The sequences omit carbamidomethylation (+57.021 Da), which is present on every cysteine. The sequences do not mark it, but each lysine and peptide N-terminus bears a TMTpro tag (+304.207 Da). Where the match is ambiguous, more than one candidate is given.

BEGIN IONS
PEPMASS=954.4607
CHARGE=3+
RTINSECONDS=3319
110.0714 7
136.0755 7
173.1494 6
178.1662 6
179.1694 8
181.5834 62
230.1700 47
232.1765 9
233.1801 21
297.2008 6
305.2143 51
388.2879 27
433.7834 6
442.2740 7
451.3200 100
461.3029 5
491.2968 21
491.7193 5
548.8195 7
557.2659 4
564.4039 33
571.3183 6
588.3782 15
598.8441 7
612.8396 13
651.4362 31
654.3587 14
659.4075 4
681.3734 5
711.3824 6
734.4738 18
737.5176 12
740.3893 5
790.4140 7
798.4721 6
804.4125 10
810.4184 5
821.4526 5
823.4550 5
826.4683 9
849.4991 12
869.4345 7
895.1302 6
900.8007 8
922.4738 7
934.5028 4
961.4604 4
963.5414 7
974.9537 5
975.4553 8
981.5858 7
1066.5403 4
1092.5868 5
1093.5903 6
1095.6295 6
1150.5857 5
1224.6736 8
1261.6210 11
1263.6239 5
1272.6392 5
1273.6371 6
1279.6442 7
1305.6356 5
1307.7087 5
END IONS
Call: KEDNET[+79.9663]NGEENDM[+15.9949]SLK [0.99]
Formula: C96[13C]21H193N24[15N]6O47PS | Monoisotopic mass: 2860.3619 Da | Explained intensity: 48% | Cleavages seen: 9 of 15 | Protein: Phosphatidylinositol 3- and 4-kinase, putative (PF3D7_0311300, O77353) | Position in protein: 643-658 | Organism: Plasmodium falciparum | Precursor neutral mass: 2860.360 Da
Annotation: tag ion at 305.2143 | b2^2 at 433.7834 | y1 at 451.3200 | b3^2 at 491.2968 | y2 at 564.4039 | b5^2 at 612.8396 | y3 at 651.4362 | b6-H3PO4^2 at 654.3587 | b7-H3PO4^2 at 711.3824 | y4-CH4SO at 734.4738 | b1 at 737.5176 | y4 at 798.4721 | b9-H3PO4^2 at 804.4125 | y5-CH4SO at 849.4991 | y6-CH4SO at 963.5414 | b3 at 981.5858 | y7-CH4SO at 1092.5868 | y7-CH4SO iso1 at 1093.5903 | b4 at 1095.6295 | b5 at 1224.6736 | b6-H3PO4 at 1307.7087

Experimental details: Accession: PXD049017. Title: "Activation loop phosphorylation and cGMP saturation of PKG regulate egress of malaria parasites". The material is from Plasmodium falciparum 3D7. enzyme=trypsin. Fragmentation: HCD; instrument: Orbitrap Eclipse.